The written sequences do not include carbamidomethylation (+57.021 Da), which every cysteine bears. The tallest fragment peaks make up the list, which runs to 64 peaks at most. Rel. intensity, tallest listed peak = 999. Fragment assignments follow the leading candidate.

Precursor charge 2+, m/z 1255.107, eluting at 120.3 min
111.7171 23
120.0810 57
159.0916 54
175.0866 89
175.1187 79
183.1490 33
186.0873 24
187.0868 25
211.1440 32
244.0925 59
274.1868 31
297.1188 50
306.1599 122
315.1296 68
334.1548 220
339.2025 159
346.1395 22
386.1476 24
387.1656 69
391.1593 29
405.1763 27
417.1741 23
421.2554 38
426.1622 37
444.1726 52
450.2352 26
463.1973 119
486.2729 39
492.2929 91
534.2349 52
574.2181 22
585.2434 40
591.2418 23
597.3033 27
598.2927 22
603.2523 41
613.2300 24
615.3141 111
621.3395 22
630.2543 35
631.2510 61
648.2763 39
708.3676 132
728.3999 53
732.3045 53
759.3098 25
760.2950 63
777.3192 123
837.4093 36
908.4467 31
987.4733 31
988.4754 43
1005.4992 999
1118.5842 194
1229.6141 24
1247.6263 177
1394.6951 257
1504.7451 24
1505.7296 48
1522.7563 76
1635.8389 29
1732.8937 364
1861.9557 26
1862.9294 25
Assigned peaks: y1 (175.12); y2 (274.19); y3 (421.26); y4 (492.29); y5 (621.34); y6 (708.37); y7 (837.41); y8 (908.45); y9 (1005.50); y10 (1118.58); y11 (1247.63); y12 (1394.70); y13 (1522.76); y14 (1635.84); y15 (1732.89); b2 (334.15); b3 (463.20); b4 (534.23); b5 (648.28); b6 (777.32); y11-H2O (1229.61); y11-H2O²⁺ (615.31); y13-H2O (1504.75); y13-NH3 (1505.73); b5-NH3 (631.25); b6-H2O (759.31); b6-NH3 (760.30); a2 (306.16); int(PL-CO) (183.15); int(AN) (186.09); int(PL) (211.14); int(NE) (244.09); int(EAN-H2O) (297.12); int(EAN) (315.13); int(PLQ) (339.20); int(WEA) (387.17); int(QFE) (405.18); int(EANE) (444.17); int(PLQF) (486.27); int(PLQFEI) (728.40); imm F (120.08); imm W (159.09)
Matches: {"FWEANEPLQFEIPAESEAFVR": 0.99}
PTMs: none | Protein match: Biotin sulfoxide reductase (bisC, A0AAI8MPH3) | Organism: Helicobacter cinaedi | Order not shown by the fragments: F1-W2

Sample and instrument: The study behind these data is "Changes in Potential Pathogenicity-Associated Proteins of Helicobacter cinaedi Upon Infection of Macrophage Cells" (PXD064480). Organism: Helicobacter cinaedi CCUG 18818 = ATCC BAA-847. Sample conditions: strain: ATCC BAA-847. Digested with trypsin. Spectra were acquired on Q Exactive HF.